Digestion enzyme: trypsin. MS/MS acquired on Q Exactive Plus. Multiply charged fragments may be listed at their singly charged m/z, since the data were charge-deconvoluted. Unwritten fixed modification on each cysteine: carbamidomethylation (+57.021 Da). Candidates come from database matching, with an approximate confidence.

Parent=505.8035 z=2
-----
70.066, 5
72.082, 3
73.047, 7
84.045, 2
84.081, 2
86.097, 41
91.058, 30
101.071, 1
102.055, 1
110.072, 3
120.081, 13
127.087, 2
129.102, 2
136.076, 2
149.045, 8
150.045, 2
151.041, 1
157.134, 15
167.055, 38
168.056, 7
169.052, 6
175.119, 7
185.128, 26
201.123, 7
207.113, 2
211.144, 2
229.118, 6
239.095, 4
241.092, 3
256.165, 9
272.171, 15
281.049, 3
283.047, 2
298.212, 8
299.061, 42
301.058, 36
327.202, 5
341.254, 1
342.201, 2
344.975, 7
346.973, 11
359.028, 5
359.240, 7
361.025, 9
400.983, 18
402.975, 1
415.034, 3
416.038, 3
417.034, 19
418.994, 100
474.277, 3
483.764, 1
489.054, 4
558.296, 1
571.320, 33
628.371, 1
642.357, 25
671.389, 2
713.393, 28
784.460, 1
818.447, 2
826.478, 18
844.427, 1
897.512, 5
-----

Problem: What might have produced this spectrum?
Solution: LALAAPDALR (confidence 99%)

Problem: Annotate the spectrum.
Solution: imm P (70.07), imm L/I (86.10), a2+ (157.13), y1+ (175.12), b2+ (185.13), internal ALA (256.17), b3+ (298.21), internal ALAA (327.20), y3+ (359.24), y5+ (571.32), y6+ (642.36), y7+ (713.39), y8+ (826.48), y9+ (897.51)

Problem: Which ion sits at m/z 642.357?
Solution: The identity of the m/z 642.357 peak is y6+: the last 6 residues (APDALR), charge 1+.